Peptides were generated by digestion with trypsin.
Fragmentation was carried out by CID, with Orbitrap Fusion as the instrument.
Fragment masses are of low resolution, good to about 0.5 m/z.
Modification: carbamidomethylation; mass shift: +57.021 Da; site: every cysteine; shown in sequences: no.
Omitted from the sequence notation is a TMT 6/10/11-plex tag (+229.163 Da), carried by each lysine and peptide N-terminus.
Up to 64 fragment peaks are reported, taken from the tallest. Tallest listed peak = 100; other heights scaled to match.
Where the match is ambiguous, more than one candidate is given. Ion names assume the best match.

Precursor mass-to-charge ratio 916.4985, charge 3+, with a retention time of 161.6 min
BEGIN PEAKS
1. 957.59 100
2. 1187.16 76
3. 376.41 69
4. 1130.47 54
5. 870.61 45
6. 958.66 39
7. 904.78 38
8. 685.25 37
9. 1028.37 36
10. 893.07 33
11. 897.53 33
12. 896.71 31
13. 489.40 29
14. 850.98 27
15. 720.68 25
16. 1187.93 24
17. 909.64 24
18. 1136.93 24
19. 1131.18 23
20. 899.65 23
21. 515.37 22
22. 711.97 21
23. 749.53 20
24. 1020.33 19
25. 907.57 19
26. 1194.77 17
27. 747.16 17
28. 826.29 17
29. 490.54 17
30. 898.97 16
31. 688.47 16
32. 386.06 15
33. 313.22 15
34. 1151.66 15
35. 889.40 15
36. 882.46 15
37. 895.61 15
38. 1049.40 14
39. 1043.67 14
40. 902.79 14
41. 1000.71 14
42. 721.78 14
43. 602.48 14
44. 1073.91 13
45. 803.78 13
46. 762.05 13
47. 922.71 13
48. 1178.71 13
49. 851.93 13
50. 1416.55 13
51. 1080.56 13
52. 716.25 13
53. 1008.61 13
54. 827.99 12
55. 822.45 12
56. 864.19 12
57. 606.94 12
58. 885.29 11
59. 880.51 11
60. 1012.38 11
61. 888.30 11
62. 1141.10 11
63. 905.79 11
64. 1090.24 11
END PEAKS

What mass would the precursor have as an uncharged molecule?
2746.474 Da, obtained as 3 × (m/z − 1.00728).

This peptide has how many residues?
Residue count: 21.

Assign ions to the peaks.
376.41 is y1+, 489.40 is y2+, 602.48 is y3+, 749.53 is y4+, 909.64 is y5+, 1008.61 is y6+, 1194.77 is y8+, 515.37 is b3+, 957.59 is b7+, 1151.66 is b9+, 685.25 is b11++, 870.61 is b15++, 1073.91 is b18++, 1130.47 is b19++, 711.97 is b12-H2O++, 958.66 is b7+ M+1

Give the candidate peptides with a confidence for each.
ITAPSEEPPAM[Oxidation]AIDAVCFLLK
Conf.: 0.99

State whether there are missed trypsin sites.
None were missed.